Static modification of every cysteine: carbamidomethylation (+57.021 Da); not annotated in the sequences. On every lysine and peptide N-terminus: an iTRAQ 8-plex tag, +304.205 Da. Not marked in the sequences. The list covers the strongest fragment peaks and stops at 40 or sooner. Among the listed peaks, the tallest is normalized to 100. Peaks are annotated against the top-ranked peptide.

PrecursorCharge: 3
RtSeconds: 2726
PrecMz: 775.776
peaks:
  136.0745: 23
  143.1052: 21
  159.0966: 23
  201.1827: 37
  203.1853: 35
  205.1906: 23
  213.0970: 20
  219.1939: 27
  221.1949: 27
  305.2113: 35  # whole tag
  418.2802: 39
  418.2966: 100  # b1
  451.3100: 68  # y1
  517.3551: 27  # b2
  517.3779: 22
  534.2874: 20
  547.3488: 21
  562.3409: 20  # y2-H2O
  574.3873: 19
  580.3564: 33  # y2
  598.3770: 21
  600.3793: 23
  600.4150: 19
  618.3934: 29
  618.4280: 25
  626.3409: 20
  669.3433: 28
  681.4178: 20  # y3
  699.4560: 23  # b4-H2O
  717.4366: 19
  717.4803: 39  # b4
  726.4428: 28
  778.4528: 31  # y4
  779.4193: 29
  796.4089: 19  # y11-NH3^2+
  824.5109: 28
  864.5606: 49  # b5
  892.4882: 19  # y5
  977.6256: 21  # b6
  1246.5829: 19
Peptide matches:
1. LVTVFLEPTENPTEK, probability 99%
PTMs: only the fixed ones
Chemical formula: C92[13C]14H173N23[15N]2O32
Calculated mass: 2324.3089 Da
Share of listed intensity explained: 44%
Cleavages seen: 10 of 14
Protein match: E3 ubiquitin-protein ligase (DTX3L, A0ABI7Z3F3)
Position in protein: 80-94
Protein's organism: Felis catus
Neutral mass: 2324.306 Da
Residues whose order the peaks leave open: T3-V4, E7-E10

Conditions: The sample analysed here came from Felis catus. Conditions of this sample: time: 7 days post-infection. Proteolysis was carried out with trypsin. Spectra from TripleTOF 5600.